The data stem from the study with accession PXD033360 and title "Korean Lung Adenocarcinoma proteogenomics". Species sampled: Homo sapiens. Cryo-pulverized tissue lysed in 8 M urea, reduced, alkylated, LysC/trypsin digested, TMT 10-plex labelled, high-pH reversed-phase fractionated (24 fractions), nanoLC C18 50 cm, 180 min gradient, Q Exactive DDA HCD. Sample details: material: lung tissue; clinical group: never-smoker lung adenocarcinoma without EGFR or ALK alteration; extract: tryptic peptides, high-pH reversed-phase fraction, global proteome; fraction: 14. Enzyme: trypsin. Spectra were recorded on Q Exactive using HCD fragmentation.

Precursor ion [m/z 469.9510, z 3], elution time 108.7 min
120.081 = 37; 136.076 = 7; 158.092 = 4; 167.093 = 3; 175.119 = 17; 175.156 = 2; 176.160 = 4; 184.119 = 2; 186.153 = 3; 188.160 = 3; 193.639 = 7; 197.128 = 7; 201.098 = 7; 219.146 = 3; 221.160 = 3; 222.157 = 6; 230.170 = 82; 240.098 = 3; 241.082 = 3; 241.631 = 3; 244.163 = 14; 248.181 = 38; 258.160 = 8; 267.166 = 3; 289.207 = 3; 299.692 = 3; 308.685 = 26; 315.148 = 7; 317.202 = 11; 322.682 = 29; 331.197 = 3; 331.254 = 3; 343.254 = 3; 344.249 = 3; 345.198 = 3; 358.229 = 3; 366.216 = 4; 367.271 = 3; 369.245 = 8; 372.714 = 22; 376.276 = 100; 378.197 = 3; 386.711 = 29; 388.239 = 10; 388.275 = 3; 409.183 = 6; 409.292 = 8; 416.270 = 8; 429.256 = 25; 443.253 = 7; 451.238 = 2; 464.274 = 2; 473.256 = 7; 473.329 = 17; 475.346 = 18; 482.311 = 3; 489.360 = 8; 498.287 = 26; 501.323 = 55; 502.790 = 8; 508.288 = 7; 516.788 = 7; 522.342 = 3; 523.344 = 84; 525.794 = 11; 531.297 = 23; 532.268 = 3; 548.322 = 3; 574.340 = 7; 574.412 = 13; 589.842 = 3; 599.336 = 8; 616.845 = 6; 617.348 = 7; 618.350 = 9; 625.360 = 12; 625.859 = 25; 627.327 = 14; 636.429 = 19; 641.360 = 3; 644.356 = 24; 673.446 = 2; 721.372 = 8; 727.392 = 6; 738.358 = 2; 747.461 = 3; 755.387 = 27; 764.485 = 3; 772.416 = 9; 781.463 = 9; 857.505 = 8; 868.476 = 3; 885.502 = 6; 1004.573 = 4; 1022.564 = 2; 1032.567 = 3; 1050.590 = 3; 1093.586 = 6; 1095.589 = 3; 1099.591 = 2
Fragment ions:
ion	m/z
y1	376.276
y2	523.344
y3	636.429
y4	764.485
y6	1022.564
b1 2+	193.639
b2 2+	258.160
b3	644.356
b3 2+	322.682
b4	772.416
b4 2+	386.711
b5	885.502
b5 2+	443.253
b6	1032.567
b6 2+	516.788
y4-NH3	747.461
b2-NH3	498.287
b3-NH3	627.327
b4-NH3	755.387
b4-NH3 2+	378.197
b5-NH3	868.476
a5	857.505
a6	1004.573
precursor-NH3 3+	464.274
F immonium	120.081
whole tag	230.170
Top hit: (+229.16)-REEQLFK(+229.16) [confident]
Monoisotopic mass: 1406.8287 Da
Mass error: +1.7 ppm
Intensity explained: 47%
Bond coverage: 6 of 6
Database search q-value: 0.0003
Residues the ladder does not order: none